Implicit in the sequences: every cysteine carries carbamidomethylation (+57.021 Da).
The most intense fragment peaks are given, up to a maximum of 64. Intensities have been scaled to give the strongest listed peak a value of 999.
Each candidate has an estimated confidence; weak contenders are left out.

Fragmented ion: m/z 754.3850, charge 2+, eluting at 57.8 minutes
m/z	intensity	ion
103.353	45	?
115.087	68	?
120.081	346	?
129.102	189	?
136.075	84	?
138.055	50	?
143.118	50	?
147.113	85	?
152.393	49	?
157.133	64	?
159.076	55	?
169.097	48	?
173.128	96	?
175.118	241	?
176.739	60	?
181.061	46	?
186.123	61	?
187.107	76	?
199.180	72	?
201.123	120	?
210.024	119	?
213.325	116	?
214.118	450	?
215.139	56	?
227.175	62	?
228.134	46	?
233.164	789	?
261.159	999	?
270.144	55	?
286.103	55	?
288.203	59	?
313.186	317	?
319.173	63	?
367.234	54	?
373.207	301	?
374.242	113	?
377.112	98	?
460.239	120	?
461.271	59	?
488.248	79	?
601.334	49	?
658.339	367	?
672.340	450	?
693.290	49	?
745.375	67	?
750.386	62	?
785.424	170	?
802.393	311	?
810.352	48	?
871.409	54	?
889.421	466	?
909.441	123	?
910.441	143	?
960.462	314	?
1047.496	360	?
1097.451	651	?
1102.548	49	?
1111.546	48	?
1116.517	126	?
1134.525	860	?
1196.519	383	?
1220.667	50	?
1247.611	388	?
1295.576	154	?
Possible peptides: no confident match

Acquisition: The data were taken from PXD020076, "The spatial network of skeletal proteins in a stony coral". In terms of species, the sample is from Stylophora pistillata. The study maps spatial protein–protein interactions among the organic matrix proteins embedded in the skeleton of the stony coral Stylophora pistillata. Cleaned, powdered skeleton was chemically cross-linked with BS3, then decalcified in EDTA, giving EDTA-soluble and EDTA-insoluble protein fractions. Cross-linked peptides were identified by tandem mass spectrometry to build interaction networks. Experimental condition: material: skeleton (cleaned skeletal powder); treatment: BS3 cross-linking; extract: EDTA-insoluble skeletal organic matrix. Digestion was done with trypsin. Run on Q Exactive HF.